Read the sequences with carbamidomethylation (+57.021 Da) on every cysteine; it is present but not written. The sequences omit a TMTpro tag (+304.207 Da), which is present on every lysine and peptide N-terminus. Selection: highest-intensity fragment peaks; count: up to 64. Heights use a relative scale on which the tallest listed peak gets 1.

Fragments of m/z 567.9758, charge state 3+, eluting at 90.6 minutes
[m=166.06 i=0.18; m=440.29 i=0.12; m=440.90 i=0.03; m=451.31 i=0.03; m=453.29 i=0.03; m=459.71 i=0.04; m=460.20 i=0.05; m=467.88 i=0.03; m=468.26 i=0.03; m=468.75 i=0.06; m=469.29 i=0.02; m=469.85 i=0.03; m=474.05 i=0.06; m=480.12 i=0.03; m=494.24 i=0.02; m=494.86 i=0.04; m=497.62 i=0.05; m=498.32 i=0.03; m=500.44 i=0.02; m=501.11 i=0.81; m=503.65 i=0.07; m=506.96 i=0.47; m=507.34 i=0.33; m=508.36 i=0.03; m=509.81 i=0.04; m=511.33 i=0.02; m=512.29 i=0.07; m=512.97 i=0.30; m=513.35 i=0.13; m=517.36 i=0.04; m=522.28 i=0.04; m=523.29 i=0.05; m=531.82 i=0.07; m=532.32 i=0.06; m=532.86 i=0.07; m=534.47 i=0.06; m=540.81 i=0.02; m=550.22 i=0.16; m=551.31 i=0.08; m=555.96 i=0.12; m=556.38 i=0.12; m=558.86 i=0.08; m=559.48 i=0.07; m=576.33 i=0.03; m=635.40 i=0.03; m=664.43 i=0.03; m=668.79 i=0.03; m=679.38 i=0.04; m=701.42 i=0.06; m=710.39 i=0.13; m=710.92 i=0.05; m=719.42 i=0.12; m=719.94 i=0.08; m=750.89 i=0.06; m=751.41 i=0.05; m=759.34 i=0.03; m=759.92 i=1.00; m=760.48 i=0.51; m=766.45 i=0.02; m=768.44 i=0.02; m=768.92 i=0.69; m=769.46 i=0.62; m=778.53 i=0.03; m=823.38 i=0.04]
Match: IVFNTGSGAGQTVF - 90%
Chemical formula: C71[13C]7H121N17[15N]2O23
Calculated mass: 1700.9058 Da
Precursor mass error: -0.1 ppm
Matched intensity: 31%
Backbone bonds with an ion: 9 of 13
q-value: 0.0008
From protein: Bis(5'-nucleosyl)-tetraphosphatase (Asymmetrical) (KY5_2664c, A0A291Q7T6)
Taxon: Streptomyces formicae
Order not shown by the fragments: I1-V2, G8-G10, Q11-T12
What each peak is:
* 166.06 = y1
* 440.29 = b5++
* 494.24 = y4
* 517.36 = b2
* 664.43 = b3
* 679.38 = y7
* 710.39 = b12-H2O++
* 719.42 = b12++
* 759.92 = b13-H2O++
* 766.45 = y8
* 768.92 = b13++
* 778.53 = b4
* 823.38 = y9

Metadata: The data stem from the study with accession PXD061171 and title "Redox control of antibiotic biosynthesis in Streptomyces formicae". Sampled organism(s): Streptomyces formicae. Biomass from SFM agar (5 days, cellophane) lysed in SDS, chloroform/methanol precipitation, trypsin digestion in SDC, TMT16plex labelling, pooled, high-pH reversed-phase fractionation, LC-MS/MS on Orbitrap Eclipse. Sample details: material: whole-cell biomass; medium: SFM agar; time: 5 days growth. Proteolysis was carried out with trypsin. The peptide ions were fragmented by CID; the mass spectrometer was Orbitrap Eclipse. Fragment tolerance: 0.5 m/z.